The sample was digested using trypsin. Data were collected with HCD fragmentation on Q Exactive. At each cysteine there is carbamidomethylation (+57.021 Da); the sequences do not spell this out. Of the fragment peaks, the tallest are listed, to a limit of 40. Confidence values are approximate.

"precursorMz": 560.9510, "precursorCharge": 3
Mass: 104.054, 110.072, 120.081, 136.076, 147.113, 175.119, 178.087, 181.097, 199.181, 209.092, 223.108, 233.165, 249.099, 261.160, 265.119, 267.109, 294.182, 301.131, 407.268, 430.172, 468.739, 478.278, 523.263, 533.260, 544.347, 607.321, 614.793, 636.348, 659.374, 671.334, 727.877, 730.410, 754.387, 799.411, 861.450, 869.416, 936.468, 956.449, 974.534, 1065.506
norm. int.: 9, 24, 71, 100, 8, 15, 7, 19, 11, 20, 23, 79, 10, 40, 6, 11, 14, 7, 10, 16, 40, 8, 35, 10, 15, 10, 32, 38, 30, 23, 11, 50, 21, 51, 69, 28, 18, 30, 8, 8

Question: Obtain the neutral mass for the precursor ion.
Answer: With 1.00728 as the proton mass, (m/z − 1.00728) × 3 = 1679.831 Da.

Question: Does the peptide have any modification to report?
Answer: The answer is no.

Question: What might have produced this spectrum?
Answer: {"EPLLYEHYIGQYR": 0.99}

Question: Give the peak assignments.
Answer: 136.076 = imm(Y) | 799.411 = y6 | 468.739 = y7++ | 636.348 = y5 | 523.263 = y4 | 614.793 = y9++ | 110.072 = imm(H) | 671.334 = y10++ | 209.092 = b2-H2O | 936.468 = y7 | 430.172 = internal YEH | 175.119 = y1 | 267.109 = internal EH | 727.877 = y11++ | 533.260 = y8++ | 249.099 = internal EH-H2O | 1065.506 = y8 | 301.131 = internal HY